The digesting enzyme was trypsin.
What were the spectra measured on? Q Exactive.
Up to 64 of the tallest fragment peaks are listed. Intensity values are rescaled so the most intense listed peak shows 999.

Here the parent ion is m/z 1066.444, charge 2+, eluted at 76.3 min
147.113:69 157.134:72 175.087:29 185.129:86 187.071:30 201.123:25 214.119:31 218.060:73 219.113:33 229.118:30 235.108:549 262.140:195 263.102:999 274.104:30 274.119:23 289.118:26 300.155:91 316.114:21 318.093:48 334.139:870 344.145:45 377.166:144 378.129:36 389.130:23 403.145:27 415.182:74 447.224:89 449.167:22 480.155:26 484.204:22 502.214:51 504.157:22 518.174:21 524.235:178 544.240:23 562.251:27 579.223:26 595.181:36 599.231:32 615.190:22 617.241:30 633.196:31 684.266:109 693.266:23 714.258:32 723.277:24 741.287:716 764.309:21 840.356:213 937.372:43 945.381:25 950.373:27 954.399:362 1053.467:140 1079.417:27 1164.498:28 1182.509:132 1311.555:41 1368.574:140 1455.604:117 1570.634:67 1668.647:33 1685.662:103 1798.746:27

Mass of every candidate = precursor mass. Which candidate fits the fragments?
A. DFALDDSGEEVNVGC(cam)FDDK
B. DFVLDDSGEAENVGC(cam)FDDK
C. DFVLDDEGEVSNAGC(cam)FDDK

A, namely DFALDDSGEEVNVGC(cam)FDDK.

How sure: 0.99
Matched peaks:
y1 +K: 147.113
y2 +D: 262.140
y3 +D: 377.166
y4 +F: 524.235
y5 +C(cam): 684.266
y6 +G: 741.287
y7 +V: 840.356
y8 +N: 954.399
y9 +V: 1053.467
y10 +E: 1182.509
y11 +E: 1311.555
y12 +G: 1368.574
y13 +S: 1455.604
y14 +D: 1570.634
y15 +D: 1685.662
y16 +L: 1798.746
b2 +DF: 263.102
b3 +A: 334.139
b4 +L: 447.224
b5 +D: 562.251
b7 +DS: 764.309
b9 +GE: 950.373
b10 +E: 1079.417
y6-H2O: 723.277
y8-NH3: 937.372
y10-H2O: 1164.498
y15-NH3: 1668.647
b5-H2O: 544.240
a2: 235.108
AL-CO internal: 157.134
AL internal: 185.129
GE internal: 187.071
LD-CO internal: 201.123
VN internal: 214.119
GC(cam) internal: 218.060
FA internal: 219.113
LD internal: 229.118
SGE internal: 274.104
ALD internal: 300.155
GEE internal: 316.114
DDS internal: 318.093
LDD internal: 344.145
FDD internal: 378.129
DSGE internal: 389.130
SGEE internal: 403.145
ALDD internal: 415.182
GC(cam)FD internal: 480.155